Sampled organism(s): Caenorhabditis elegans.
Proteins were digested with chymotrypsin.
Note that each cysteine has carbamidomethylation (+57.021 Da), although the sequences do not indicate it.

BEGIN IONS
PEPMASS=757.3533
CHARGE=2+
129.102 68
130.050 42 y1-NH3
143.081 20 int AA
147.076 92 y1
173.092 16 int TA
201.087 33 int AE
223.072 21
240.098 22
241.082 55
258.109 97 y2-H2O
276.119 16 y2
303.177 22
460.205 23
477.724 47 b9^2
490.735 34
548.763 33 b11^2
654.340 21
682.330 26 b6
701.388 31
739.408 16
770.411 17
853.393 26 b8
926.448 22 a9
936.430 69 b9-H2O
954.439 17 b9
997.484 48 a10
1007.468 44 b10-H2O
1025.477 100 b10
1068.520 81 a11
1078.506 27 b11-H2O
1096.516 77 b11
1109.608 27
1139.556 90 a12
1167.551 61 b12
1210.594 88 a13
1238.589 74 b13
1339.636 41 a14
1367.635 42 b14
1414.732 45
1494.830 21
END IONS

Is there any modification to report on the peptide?
None to report.

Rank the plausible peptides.
#1 APRDNQGNTAAAAEQ (confidence 99%)

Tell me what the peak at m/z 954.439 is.
m/z 954.439 is b9: the first 9 residues (APRDNQGNT), charge 1+.

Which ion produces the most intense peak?
For m/z 1025.477, the assignment is b10: the first 10 residues (APRDNQGNTA), charge 1+.

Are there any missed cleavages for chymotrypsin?
None present.

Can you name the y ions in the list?
y1 and y2.